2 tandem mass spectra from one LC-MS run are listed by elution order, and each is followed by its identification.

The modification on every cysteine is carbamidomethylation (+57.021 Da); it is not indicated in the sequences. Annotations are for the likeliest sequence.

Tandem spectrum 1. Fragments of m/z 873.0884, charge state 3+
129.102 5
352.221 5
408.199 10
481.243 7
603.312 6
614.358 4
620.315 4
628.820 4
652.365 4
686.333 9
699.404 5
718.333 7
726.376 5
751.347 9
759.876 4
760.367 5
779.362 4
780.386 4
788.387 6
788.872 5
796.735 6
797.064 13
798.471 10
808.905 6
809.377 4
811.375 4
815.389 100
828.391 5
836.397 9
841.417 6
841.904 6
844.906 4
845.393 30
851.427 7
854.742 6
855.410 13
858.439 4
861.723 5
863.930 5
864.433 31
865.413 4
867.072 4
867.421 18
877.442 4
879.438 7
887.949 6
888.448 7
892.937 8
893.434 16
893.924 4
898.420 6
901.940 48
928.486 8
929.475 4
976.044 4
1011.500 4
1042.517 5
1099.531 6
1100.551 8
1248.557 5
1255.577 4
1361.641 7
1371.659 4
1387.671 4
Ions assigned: y5 = 603.312, y6 = 718.333, y7 = 815.389, y7²⁺ = 408.199, y8 = 928.486, y9 = 1042.517, y10 = 1099.531, y12 = 1361.641, b7 = 893.434, b10²⁺ = 628.820, b11 = 1371.659, b11²⁺ = 686.333, b12²⁺ = 759.876, b13²⁺ = 788.387, b14²⁺ = 845.393, b15²⁺ = 901.940, b5-NH3 = 620.315, b12-NH3²⁺ = 751.347, b13-H2O²⁺ = 779.362, b14-H2O²⁺ = 836.397, b15-H2O²⁺ = 892.937, prec-H2O³⁺ = 867.072, prec-NH3³⁺ = 867.421
Peptide candidates:
1. EKEHLQQSYIDFGNIPDTTPER, probable
Theoretical neutral mass: 2616.2456 Da
Backbone bonds with an ion: 9 of 21

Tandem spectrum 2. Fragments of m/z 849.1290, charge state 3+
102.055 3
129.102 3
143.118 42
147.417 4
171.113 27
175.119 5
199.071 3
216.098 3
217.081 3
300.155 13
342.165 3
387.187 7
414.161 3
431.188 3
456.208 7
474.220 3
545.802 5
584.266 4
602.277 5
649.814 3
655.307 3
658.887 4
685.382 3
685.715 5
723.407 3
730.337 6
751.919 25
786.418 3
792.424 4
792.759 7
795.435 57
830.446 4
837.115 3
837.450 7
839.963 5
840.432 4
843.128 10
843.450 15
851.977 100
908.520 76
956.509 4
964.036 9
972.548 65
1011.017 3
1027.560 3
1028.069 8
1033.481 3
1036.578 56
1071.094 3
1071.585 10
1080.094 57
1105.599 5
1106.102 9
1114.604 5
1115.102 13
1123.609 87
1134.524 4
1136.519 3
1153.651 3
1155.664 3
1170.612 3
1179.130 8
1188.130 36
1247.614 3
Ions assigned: y1 = 175.119, y8²⁺ = 545.802, y10²⁺ = 658.887, y11²⁺ = 723.407, y12²⁺ = 751.919, y13²⁺ = 795.435, y14²⁺ = 851.977, y15²⁺ = 908.520, y16²⁺ = 972.548, y17²⁺ = 1036.578, y18²⁺ = 1080.094, y19²⁺ = 1123.609, y20²⁺ = 1188.130, y20³⁺ = 792.424, b2 = 171.113, b3 = 300.155, b4 = 387.187, b5 = 474.220, b6 = 602.277, b7 = 730.337, b9 = 956.509, y16-NH3²⁺ = 964.036, y17-NH3²⁺ = 1028.069, y18-H2O²⁺ = 1071.094, y18-NH3²⁺ = 1071.585, y19-H2O²⁺ = 1114.604, y19-NH3²⁺ = 1115.102, y20-H2O²⁺ = 1179.130, b5-H2O = 456.208, b6-H2O = 584.266, a2 = 143.118, prec-H2O³⁺ = 843.128, prec-NH3³⁺ = 843.450, ES-H2O internal = 199.071, SQ internal = 216.098, ES internal = 217.081, SSQQ internal = 431.188, E immonium = 102.055, y20³⁺ iso1 = 792.759
Peptide candidates:
1. GLESSQQIISGELLFQREILER, secure
Theoretical neutral mass: 2544.3548 Da
Backbone bonds with an ion: 13 of 21

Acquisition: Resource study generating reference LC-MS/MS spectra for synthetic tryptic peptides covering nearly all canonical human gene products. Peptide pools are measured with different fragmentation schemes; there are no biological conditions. The sample: run type: standard. Dissociation method: HCD. The sample consists of synthetic peptides.